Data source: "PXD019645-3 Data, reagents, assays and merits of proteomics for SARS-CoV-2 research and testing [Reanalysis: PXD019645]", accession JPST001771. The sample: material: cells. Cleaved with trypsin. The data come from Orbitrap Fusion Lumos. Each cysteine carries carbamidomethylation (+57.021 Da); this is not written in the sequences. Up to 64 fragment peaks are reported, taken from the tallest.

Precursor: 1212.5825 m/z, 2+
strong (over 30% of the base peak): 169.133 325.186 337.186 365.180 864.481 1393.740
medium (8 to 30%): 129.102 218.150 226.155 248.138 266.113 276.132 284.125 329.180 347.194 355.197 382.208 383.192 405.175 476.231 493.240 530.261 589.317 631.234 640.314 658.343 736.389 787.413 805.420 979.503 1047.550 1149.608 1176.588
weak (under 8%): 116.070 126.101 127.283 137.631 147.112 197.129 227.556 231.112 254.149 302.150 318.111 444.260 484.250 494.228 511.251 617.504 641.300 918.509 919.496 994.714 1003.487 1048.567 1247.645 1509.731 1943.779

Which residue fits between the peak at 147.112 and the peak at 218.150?
Difference 71.038, in line with alanine (A) (residue mass 71.037).

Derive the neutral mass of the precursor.
The neutral mass is 2423.150 Da, from (m/z − 1.00728) × 2.

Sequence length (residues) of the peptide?
21 residues.

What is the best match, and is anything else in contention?
#1 EGPVQFEEDPFGLDKFLEEAK: 99%

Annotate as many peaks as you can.
147.112 y1+ +K, 218.150 y2+ +A, 347.194 y3+ +E, 476.231 y4+ +E, 589.317 y5+ +L, 736.389 y6+ +F, 864.481 y7+ +K, 979.503 y8+ +D, 1149.608 y10+ +GL, 1393.740 y12+ +PF, 284.125 b3+ +EGP, 383.192 b4+ +V, 511.251 b5+ +Q, 129.102 y1-H2O+, 329.180 y3-H2O+, 266.113 b3-H2O+, 365.180 b4-H2O+, 493.240 b5-H2O+, 494.228 b5-NH3+, 640.314 b6-H2O+, 641.300 b6-NH3+, 355.197 a4+, 169.133 internal PV-CO, 197.129 internal PV, 248.138 internal QF-CO, 254.149 internal GPV, 276.132 internal QF, 302.150 internal PFG, 325.186 internal PVQ, 382.208 internal GPVQ, 405.175 internal QFE, 530.261 internal PFGLD

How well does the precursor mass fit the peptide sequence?
Compared with the calculated m/z (1212.5839), the error amounts to -1.2 ppm.

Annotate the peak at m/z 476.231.
The ion y4+ accounts for m/z 476.231: the last 4 residues (EEAK), charge 1+.

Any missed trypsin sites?
1 skipped, after K15.

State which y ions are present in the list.
y1, y2, y3, y4, y5, y6, y7, y8, y10 and y12.